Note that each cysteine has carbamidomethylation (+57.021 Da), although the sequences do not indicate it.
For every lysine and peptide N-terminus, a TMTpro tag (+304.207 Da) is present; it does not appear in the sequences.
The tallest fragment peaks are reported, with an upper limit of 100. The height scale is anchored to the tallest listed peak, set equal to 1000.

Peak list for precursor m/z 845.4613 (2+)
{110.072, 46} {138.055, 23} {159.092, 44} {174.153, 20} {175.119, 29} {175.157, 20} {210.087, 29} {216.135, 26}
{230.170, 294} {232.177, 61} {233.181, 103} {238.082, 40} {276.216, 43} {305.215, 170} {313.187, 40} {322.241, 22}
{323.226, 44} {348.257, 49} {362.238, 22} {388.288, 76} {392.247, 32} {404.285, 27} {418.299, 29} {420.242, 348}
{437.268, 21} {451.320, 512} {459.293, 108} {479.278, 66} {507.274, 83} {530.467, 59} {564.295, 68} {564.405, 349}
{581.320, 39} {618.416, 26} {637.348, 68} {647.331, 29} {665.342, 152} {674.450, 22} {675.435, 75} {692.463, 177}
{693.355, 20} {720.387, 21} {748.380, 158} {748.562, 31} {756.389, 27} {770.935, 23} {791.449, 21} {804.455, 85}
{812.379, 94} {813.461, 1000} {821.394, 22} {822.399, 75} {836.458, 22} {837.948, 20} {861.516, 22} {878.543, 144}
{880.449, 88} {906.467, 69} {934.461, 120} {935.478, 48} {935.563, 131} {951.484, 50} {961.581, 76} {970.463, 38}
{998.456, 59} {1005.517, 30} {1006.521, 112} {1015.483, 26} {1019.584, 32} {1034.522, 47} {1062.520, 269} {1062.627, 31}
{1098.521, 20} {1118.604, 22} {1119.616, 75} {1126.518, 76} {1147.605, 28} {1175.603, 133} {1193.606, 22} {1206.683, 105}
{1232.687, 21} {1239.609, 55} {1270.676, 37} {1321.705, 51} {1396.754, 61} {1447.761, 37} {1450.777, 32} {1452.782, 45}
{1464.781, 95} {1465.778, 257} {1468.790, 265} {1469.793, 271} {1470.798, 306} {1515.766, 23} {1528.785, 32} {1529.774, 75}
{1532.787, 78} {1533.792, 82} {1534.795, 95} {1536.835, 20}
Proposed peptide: DSGTM[+15.9949]WQLK [very high]
Mods: oxidation on M5; Calculated monoisotopic mass: 1688.9053 Da; Protein match: U3 small nucleolar RNA-associated protein 6 homolog (UTP6, Q9NYH9); Position in protein: 401-409; Observed mass: 1688.908 Da; Residues the ladder does not order: none
Interpreted peaks: 451.32: y1; 564.41: y2; 692.46: y3; 878.54: y4; 1270.68: y8; 420.24: b1; 507.27: b2; 564.30: b3; 665.34: b4; 812.38: b5; 998.46: b6; 1126.52: b7; 1239.61: b8; 674.45: y3-H2O; 675.44: y3-NH3; 861.52: y4-NH3; 961.58: y5-CH4SO; 1062.63: y6-CH4SO; 1206.68: y8-CH4SO; 647.33: b4-H2O; 748.38: b5-CH4SO; 934.46: b6-CH4SO; 1062.52: b7-CH4SO; 1175.60: b8-CH4SO; 392.25: a1; 479.28: a2; 637.35: a4; 970.46: a6; 1098.52: a7; 813.46: parent-CH4SO 2+; 836.46: parent-H2O 2+; 159.09: Imm-W; 305.22: cleaved tag

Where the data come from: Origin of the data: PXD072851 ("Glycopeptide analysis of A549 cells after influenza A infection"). Experimental condition: organism: Homo sapiens; influenza A virus; strain: A549; material: cells; fraction: F13. Proteolytic enzyme: trypsin. MS2 fragmentation method: HCD.